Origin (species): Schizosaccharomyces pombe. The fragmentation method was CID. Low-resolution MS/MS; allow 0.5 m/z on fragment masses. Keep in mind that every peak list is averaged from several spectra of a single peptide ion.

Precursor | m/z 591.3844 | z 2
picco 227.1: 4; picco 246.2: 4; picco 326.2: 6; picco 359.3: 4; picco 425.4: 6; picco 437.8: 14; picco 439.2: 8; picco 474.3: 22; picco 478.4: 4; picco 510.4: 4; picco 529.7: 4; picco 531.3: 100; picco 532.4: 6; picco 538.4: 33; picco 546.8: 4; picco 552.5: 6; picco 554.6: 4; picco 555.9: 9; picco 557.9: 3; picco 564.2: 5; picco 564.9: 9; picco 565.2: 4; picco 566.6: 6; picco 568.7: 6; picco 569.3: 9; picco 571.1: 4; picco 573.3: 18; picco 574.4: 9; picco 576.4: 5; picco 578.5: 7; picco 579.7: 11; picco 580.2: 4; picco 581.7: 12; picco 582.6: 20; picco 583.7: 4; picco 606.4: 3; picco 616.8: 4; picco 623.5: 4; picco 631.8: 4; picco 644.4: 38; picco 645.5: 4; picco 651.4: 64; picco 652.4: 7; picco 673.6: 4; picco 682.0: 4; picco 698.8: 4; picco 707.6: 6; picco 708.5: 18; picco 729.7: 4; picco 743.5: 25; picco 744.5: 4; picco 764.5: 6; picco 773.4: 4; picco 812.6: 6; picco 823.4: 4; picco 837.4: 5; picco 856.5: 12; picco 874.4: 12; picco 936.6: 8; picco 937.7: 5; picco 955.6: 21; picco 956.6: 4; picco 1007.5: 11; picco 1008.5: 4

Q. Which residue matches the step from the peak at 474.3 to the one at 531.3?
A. Between the peaks lies a gap of 57.0, matching glycine (G), for which the residue mass is 57.0.

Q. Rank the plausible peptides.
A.
1. IIVLVLGDIAR 0.99

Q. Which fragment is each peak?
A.
227.1,b2
246.2,y2
326.2,b3
359.3,y3
439.2,b4
474.3,y4
478.4,y9^2+
510.4,a5
531.3,y5
532.4,y5 13C
538.4,b5
582.6,precursor-H2O^2+
623.5,a6
644.4,y6
645.5,y6 13C
651.4,b6
652.4,b6 13C
708.5,b7
743.5,y7
744.5,y7 13C
856.5,y8
936.6,b9
937.7,b9 13C
955.6,y9
956.6,y9 13C

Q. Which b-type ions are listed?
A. b2, b3, b4, b5, b6, b7 and b9.

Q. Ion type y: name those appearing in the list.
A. y2, y3, y4, y5, y6, y7, y8 and y9.